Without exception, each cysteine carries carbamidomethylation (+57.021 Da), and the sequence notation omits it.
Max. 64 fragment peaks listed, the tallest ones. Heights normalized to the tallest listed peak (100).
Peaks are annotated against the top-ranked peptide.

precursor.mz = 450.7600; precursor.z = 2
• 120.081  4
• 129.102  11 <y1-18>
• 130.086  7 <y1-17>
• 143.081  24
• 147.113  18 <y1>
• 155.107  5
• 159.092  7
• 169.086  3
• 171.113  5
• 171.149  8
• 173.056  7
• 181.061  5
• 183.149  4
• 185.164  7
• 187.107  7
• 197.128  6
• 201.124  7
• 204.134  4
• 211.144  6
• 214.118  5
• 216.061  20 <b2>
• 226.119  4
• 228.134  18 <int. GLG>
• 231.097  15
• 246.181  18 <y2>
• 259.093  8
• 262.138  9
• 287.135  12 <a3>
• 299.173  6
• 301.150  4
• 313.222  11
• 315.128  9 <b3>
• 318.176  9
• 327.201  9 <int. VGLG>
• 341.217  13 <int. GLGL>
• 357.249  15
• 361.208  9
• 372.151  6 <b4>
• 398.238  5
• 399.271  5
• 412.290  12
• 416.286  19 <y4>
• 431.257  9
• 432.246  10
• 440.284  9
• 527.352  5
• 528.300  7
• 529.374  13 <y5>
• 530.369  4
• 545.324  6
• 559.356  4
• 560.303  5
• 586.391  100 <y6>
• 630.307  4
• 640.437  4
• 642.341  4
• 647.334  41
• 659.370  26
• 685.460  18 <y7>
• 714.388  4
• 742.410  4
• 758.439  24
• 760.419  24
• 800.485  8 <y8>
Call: [Carbamyl]-GDVGLGLVK, almost certain
Modifications: carbamylation on the N-terminus | Monoisotopic mass: 899.5076 Da | Mass error: -2.4 ppm | Share of listed intensity explained: 42% | Bond coverage: 7 of 8 | From protein: Staphylococcal nuclease domain-containing protein 1 (SND1, Q7KZF4) | Position in protein: 849-857 | Taxon: Homo sapiens

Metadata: The biological material was derived from Homo sapiens. The peptides result from digestion with trypsin. Acquired with HCD fragmentation.